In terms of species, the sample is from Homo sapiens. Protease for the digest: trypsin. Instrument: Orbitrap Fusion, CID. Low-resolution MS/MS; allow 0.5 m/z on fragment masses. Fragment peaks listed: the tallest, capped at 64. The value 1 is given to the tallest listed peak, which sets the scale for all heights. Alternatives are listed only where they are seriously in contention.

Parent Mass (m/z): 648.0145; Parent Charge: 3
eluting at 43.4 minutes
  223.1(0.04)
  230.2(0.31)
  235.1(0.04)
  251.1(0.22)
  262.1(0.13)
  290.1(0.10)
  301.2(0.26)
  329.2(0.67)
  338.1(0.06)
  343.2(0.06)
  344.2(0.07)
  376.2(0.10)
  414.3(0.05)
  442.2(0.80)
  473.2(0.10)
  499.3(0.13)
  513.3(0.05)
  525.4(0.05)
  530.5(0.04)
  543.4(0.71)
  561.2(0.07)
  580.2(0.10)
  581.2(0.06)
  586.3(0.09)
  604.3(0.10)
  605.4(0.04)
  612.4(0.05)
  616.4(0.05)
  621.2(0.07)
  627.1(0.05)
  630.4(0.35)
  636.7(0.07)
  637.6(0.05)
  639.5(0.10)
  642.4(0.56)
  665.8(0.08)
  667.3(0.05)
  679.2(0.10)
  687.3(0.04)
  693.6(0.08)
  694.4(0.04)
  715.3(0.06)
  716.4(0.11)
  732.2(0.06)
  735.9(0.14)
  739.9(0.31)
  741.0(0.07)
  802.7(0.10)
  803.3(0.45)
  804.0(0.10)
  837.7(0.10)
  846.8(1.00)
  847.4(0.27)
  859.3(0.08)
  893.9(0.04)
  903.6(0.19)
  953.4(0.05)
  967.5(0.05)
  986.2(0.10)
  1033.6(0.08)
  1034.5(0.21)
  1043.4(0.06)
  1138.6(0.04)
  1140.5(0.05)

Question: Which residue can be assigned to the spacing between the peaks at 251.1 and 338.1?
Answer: A residue mass of 87.0, that of serine (S), matches the observed gap of 87.0.

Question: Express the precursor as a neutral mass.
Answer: Neutral mass = 3 × (m/z − 1.00728) = 1941.022 Da.

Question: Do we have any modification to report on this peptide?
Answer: Yep: a TMT 6/10/11-plex tag on K16.

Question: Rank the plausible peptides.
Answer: HLSPYATLTVGDSSHK[TMT6plex]
Match confidence: very high, 99%
Other candidates: none

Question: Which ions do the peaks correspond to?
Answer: a2 (223.1), b2 (251.1), b3 (338.1), y4(2+) (344.2), y1 (376.2), b8(2+) (442.2), y2 (513.3), y8(2+) (530.5), b5-18 (580.2), p-18(3+) (642.4), y4 (687.3), b14(2+) (715.3), y13(2+) (803.3), y14-18(2+) (837.7), y14(2+) (846.8), y6 (859.3), b11 (1140.5)

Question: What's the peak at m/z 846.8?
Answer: m/z 846.8 is identified as y14(2+), representing the last 14 residues (SPYATLTVGDSSHK), charge 2+.

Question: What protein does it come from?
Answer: Extended synaptotagmin-1 (ESYT1, Q9BSJ8), residues 818 to 833.

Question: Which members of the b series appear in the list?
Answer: b2, b3, b8, b11 and b14.

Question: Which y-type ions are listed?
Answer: y1, y2, y4, y6, y8, y13 and y14.